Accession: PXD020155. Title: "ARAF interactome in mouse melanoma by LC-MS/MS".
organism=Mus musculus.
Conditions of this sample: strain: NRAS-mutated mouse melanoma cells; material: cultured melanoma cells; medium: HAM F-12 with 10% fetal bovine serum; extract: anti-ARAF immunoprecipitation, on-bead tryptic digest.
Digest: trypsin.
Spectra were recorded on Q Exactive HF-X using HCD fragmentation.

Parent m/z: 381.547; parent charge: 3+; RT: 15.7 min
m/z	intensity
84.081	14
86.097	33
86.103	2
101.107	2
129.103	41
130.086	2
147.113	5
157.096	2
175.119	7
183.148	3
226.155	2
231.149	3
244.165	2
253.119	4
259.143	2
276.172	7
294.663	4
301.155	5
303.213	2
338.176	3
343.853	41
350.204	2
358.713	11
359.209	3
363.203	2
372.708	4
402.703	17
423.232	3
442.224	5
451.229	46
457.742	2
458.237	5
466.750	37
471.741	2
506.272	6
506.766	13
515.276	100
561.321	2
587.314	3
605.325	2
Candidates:
#1 LPSEQRERK (very strong)
Theoretical neutral mass: 1141.6204 Da; Intensity explained: 71%; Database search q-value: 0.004; From protein: Serine/threonine-protein kinase A-Raf (Araf, P04627); Organism: Mus musculus; Neutral mass: 1141.619 Da; Order not shown by the fragments: Q5-E7
Ion assignments: 515.276 = y8(2+) | 343.853 = y8(3+) | 129.103 = y1-H2O | 466.750 = y7(2+) | 86.097 = imm(L/I) | 84.081 = imm(K-NH3) | 506.766 = y8-NH3(2+) | 358.713 = y5(2+) | 506.272 = y8-H2O(2+) | 147.113 = y1 | 458.237 = y7-NH3(2+) | 423.232 = y6(2+) | 183.148 = a2 | 130.086 = y1-NH3 | 303.213 = y2 | 101.107 = imm(K) | 457.742 = y7-H2O(2+)